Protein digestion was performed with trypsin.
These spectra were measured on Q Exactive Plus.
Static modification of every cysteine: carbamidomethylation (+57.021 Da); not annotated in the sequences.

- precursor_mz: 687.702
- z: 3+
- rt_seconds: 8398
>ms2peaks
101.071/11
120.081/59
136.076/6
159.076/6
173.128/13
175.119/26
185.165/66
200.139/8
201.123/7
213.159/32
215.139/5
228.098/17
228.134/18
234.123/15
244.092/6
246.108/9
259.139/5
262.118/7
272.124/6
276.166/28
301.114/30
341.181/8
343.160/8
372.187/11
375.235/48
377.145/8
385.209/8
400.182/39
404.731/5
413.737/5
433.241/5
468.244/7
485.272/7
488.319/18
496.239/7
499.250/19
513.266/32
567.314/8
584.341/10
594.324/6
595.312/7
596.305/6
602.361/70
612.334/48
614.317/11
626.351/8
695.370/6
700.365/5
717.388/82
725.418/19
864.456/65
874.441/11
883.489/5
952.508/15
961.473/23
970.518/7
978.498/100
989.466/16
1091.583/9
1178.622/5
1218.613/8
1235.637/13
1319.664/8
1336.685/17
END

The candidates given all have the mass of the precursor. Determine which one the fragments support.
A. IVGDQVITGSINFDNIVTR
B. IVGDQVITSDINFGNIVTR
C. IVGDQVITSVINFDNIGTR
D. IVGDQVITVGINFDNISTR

A = IVGDQVITGSINFDNIVTR. Matching the b and y ions to the spectrum gives 19 for A, 12 for B, 9 for C and 9 for D.

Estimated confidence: 0.99
Matched peaks:
immonium Q 101.071
immonium F 120.081
TG internal 159.076
SI-CO internal 173.128
y1+ 175.119
a2+ 185.165
QV-CO internal 200.139
SI internal 201.123
b2+ 213.159
IT internal 215.139
TGS-H2O internal 228.098
QV internal 228.134
NF-CO internal 234.123
DQ internal 244.092
TGS internal 246.108
y2-NH3+ 259.139
NF internal 262.118
VGD internal 272.124
y2+ 276.166
GDQ internal 301.114
DQV internal 343.160
GSIN internal 372.187
y3+ 375.235
NFD internal 377.145
b4+ 385.209
VGDQ internal 400.182
a5+ 485.272
y4+ 488.319
b5-NH3+ 496.239
b5+ 513.266
a6+ 584.341
b6-H2O+ 594.324
b6-NH3+ 595.312
y5+ 602.361
b6+ 612.334
y6-NH3+ 700.365
y6+ 717.388
b7+ 725.418
y7+ 864.456
b9+ 883.489
b10-H2O+ 952.508
y8-NH3+ 961.473
b10+ 970.518
y8+ 978.498
y9+ 1091.583
y10+ 1178.622
y11-NH3+ 1218.613
y11+ 1235.637
y12-NH3+ 1319.664
y12+ 1336.685